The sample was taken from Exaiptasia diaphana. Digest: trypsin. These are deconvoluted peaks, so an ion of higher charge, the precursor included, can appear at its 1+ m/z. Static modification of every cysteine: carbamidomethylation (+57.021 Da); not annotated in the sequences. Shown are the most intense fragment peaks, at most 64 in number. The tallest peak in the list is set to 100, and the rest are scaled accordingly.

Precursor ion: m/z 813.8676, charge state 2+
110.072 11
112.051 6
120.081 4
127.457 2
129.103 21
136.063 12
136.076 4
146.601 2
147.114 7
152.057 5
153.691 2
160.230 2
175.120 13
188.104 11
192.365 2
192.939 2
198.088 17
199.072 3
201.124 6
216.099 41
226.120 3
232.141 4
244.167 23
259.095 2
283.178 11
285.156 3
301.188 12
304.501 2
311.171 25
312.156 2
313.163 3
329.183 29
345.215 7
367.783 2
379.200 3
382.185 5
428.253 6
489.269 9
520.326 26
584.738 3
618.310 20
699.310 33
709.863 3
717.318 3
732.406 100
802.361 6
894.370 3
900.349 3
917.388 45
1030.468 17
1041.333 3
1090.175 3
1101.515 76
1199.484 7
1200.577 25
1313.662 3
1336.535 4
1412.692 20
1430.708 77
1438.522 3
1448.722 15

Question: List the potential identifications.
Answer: NTLVAIDS(+79.97)DEGSTPK 0.99

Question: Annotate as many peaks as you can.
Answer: 1101.515 [y_11-H3PO4]; 917.388 [y_9-H3PO4]; 216.099 [b_2]; 329.183 [b_3]; 1200.577 [y_12-H3PO4]; 311.171 [b_3-H2O]; 244.167 [y_2]; 129.103 [y_1-H2O]; 618.310 [y_6]; 1030.468 [y_10-H3PO4]; 198.088 [b_2-H2O]; 301.188 [a_3]; 188.104 [a_2]; 489.269 [y_5]; 345.215 [y_3]; 1199.484 [y_11]; 147.114 [y_1]; 428.253 [b_4]; 802.361 [y_8-H3PO4]; 1313.662 [y_13-H3PO4]; 199.072 [b_2-NH3]; 312.156 [b_3-NH3]

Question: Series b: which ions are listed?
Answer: b2, b3 and b4.

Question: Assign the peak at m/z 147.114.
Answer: The m/z 147.114 peak is y_1, meaning the last residue (K), charge 1+.